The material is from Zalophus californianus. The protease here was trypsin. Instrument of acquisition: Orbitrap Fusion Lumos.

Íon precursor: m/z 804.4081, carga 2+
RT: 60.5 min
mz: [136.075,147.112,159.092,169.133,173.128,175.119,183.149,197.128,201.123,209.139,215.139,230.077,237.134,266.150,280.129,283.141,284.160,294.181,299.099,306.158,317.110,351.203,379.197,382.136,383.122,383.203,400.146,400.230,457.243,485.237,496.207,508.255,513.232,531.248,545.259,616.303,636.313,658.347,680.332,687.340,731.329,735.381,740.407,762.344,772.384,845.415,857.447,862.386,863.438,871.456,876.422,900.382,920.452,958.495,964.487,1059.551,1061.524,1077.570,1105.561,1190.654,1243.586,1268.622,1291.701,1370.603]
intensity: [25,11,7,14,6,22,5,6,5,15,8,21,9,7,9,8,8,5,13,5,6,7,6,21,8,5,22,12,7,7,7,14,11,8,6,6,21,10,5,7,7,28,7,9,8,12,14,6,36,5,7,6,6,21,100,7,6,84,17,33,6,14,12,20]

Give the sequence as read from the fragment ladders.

A precursor at m/z 804.4081 with charge 2+ means a neutral mass of 1606.802 Da.

From the C-terminus, the y series, with water plus one proton (19.018) as its origin:
y1 175.119: +156.101 = R
y2 306.158: +131.039 = M
y4 508.255: +202.097 = a gap (could be A + M, or T + T, in either order)
y5 636.313: +128.058 = Q
y6 735.381: +99.068 = V
y7 863.438: +128.057 = Q
y8 964.487: +101.049 = T
y9 1077.570: +113.083 = L/I
y10 1190.654: +113.084 = L/I
y11 1291.701: +101.047 = T
From the final y ion to the full peptide (MH+): 316.11 = residues left unassigned

b ladder (N-terminus first), start = proton (1.007):
b2 230.077: +229.070 = a gap (could be D + N, in either order)
b3 317.110: +87.033 = S

Reading, N- to C-terminus: <gap 229.070>STLLTQVQ<gap 202.097>MR (unresolved stretches are given as masses). Leu and Ile weigh the same, so both are written L.

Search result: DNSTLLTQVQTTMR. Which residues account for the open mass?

The gap of 229.070 is DN, calculated 229.070.
The gap of 202.097 is TT, calculated 202.095.
Whole peptide: calculated 1606.798 Da, measured 1606.802.

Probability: 99%
Peaks accounted for:
y8+ 964.487
y9+ 1077.570
y7+ 863.438
y10+ 1190.654
y6+ 735.381
b4-H2O+ 400.146
y1+ 175.119
b2+ 230.077
y5+ 636.313
y4+ 508.255
b3-H2O+ 299.099
y11+ 1291.701
b5-H2O+ 513.232
TL internal 215.139
TQVQ internal 457.243
y9-H2O+ 1059.551
TL-H2O internal 197.128
b3+ 317.110
y2+ 306.158